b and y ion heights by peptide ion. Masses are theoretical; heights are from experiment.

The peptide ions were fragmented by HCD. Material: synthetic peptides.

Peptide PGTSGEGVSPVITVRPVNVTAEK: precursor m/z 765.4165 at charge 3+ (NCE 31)
147.113	20	y(1)
155.081	11	b(2)
256.129	10	b(3)
276.155	12	y(2)
343.161	30	b(4)
347.193	13	y(3)
448.240	10	y(4)
529.225	2	b(6)
607.349	4	y(11)^2
661.352	2	y(6)
663.891	4	y(12)^2
685.315	4	b(8)
760.420	5	y(7)
761.951	100	y(14)^2
772.347	13	b(9)
817.449	2	b(17)^2
857.473	6	y(8)
874.471	3	b(18)^2
924.005	3	b(19)^2
976.544	36	y(19)^2
1213.690	6	y(11)
1326.774	6	y(12)
1522.895	23	y(14)

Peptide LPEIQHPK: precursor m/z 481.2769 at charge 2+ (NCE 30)
147.113	4	y(1)
211.144	5	b(2)
244.166	19	y(2)
255.145	1	y(4)^2
340.187	5	b(3)
376.208	1	y(6)^2
381.224	5	y(3)
424.735	100	y(7)^2
453.271	1	b(4)
509.283	5	y(4)
581.329	1	b(5)
622.367	16	y(5)
718.388	2	b(6)
751.410	24	y(6)
848.462	15	y(7)

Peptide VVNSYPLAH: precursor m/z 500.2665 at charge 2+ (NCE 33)
156.077	100	y(1)
199.144	22	b(2)
219.129	1	y(4)^2
227.114	22	y(2)
313.187	4	b(3)
340.198	2	y(3)
400.219	1	b(4)
437.251	59	y(4)
600.314	10	y(5)
687.346	9	y(6)
801.389	22	y(7)
900.457	3	y(8)

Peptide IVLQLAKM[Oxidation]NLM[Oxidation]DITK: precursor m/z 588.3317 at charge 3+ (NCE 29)
147.113	11	y(1)
213.160	57	b(2)
248.160	13	y(2)
326.244	5	b(3)
361.245	8	y(3)
454.302	4	b(4)
476.271	4	y(4)
563.286	7	y(9)^2
598.804	16	y(10)^2
655.346	34	y(11)^2
701.875	3	b(12)^2
719.376	22	y(12)^2
736.391	5	y(6)
775.918	100	y(13)^2
825.452	22	y(14)^2
850.434	4	y(7)
997.469	5	y(8)
1027.597	2	b(9)
1125.564	4	y(9)
1196.601	3	y(10)
1309.685	2	y(11)

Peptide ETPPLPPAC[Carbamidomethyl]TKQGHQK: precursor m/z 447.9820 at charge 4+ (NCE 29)
147.113	12	y(1)
231.098	4	b(2)
275.171	4	y(2)
328.150	3	b(3)
329.499	2	y(8)^3
385.529	5	y(10)^3
413.730	4	y(7)^2
417.880	52	y(11)^3
425.203	19	b(4)
469.252	6	y(4)
487.926	3	y(13)^3
493.745	21	y(8)^2
520.277	34	y(14)^3
529.264	21	y(9)^2
538.287	18	b(5)
577.790	100	y(10)^2
597.310	7	y(5)
626.317	95	y(11)^2
682.859	3	y(12)^2
731.385	4	y(13)^2
826.453	6	y(7)
986.484	3	y(8)
1057.521	3	y(9)

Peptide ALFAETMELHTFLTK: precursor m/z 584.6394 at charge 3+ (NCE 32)
147.113	31	y(1)
185.128	100	b(2)
248.160	51	y(2)
332.197	26	b(3)
361.245	19	y(3)
373.713	8	y(6)^2
403.234	3	b(4)
430.255	8	y(7)^2
494.777	7	y(8)^2
508.313	20	y(4)
532.277	1	b(5)
560.297	27	y(9)^2
609.361	36	y(5)
610.821	60	y(10)^2
675.342	58	y(11)^2
710.861	83	y(12)^2
746.420	50	y(6)
784.395	65	y(13)^2
840.937	1	y(14)^2
859.504	35	y(7)
988.546	38	y(8)
1119.587	27	y(9)
1220.634	26	y(10)
1349.677	12	y(11)
1420.714	3	y(12)

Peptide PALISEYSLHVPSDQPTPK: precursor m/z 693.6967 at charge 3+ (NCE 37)
147.113	21	y(1)
169.097	100	b(2)
244.166	56	y(2)
282.181	59	b(3)
345.213	4	y(3)
395.265	7	b(4)
442.266	18	y(4)
556.293	2	b(10)^2
570.325	8	y(5)
611.340	5	b(6)
734.875	3	y(13)^2
772.384	4	y(7)
799.396	3	y(14)^2
842.912	4	y(15)^2
861.435	4	b(8)
869.436	85	y(8)
899.455	4	y(16)^2
955.997	3	y(17)^2
968.505	18	y(9)
1105.564	10	y(10)
1218.648	4	y(11)

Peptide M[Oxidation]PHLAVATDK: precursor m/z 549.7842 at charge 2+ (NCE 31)
147.113	39	y(1)
245.095	9	b(2)
262.140	13	y(2)
363.187	4	y(3)
382.154	4	b(3)
427.740	100	y(8)^2
434.225	8	y(4)
476.267	12	y(9)^2
566.276	3	b(5)
604.330	22	y(6)
665.344	4	b(6)
717.414	18	y(7)
854.473	16	y(8)
951.526	3	y(9)
952.456	3	b(9)

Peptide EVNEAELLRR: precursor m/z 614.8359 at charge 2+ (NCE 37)
175.119	100	y(1)
229.118	23	b(2)
331.220	6	y(2)
343.161	17	b(3)
343.719	4	y(5)^2
379.238	50	y(6)^2
443.759	13	y(7)^2
444.304	6	y(3)
472.204	7	b(4)
500.780	43	y(8)^2
543.241	4	b(5)
550.315	51	y(9)^2
557.388	17	y(4)
672.284	4	b(6)
686.431	12	y(5)
757.468	22	y(6)
785.368	2	b(7)
886.510	11	y(7)
1000.553	22	y(8)
1054.553	23	b(9)

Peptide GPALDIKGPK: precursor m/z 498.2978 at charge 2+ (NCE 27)
147.113	4	y(1)
155.081	55	b(2)
226.119	66	b(3)
244.166	4	y(2)
301.187	30	y(3)
339.203	15	b(4)
385.742	6	y(7)^2
421.261	12	y(8)^2
429.282	11	y(4)
454.230	12	b(5)
469.787	56	y(9)^2
542.366	24	y(5)
567.314	8	b(6)
657.393	100	y(6)
695.409	5	b(7)
752.430	5	b(8)
770.477	81	y(7)
841.514	96	y(8)
849.483	2	b(9)

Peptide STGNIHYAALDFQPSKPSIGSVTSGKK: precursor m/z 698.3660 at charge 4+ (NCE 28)
147.113	3	y(1)
189.087	7	b(2)
260.658	1	y(5)^2
275.208	1	y(2)
310.192	1	y(6)^2
332.229	2	y(3)
353.708	2	y(7)^2
360.151	1	b(4)
382.219	4	y(8)^2
419.261	4	y(4)
458.265	8	y(14)^3
473.235	1	b(5)
514.762	2	b(10)^2
520.309	12	y(5)
530.803	5	y(11)^2
549.974	1	y(16)^3
572.275	12	b(11)^2
588.316	1	y(17)^3
594.851	8	y(12)^2
610.294	4	b(6)
619.377	3	y(6)
638.367	4	y(13)^2
645.809	4	b(12)^2
686.893	100	y(14)^2
706.409	4	y(7)
709.839	2	b(13)^2
750.923	2	y(15)^2
758.365	1	b(14)^2
763.431	14	y(8)
773.358	5	b(7)
824.457	8	y(16)^2
844.395	7	b(8)
849.118	1	y(24)^3
868.126	14	y(25)^3
876.515	2	y(9)
881.970	11	y(17)^2
901.808	1	y(26)^3
915.432	18	b(9)
938.512	3	y(18)^2
957.971	1	b(18)^2
963.547	3	y(10)
974.031	3	y(19)^2
1009.549	3	y(20)^2
1028.516	9	b(10)
1060.600	38	y(11)
1086.540	1	b(21)^2
1091.081	3	y(21)^2
1143.543	26	b(11)
1159.611	1	y(22)^2
1275.727	1	y(13)
1290.611	7	b(12)
1372.779	3	y(14)
1418.670	4	b(13)

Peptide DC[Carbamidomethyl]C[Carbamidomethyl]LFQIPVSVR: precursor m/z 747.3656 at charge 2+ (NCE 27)
175.119	5	y(1)
274.187	2	y(2)
276.065	13	b(2)
361.219	9	y(3)
436.096	30	b(3)
460.288	2	y(4)
549.180	16	b(4)
557.341	100	y(5)
609.837	2	y(10)^2
670.425	27	y(6)
696.248	12	b(5)
798.483	39	y(7)
824.307	8	b(6)
937.391	12	b(7)
945.552	55	y(8)
1058.636	16	y(9)
1133.512	1	b(9)
1218.666	13	y(10)

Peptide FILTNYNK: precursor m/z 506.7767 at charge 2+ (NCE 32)
147.113	2	y(1)
261.156	46	y(2)
261.160	46	b(2)
320.158	1	y(5)^2
374.244	1	b(3)
376.701	1	y(6)^2
424.219	13	y(3)
475.292	1	b(4)
538.262	15	y(4)
639.310	34	y(5)
752.394	100	y(6)
752.398	100	b(6)
865.478	9	y(7)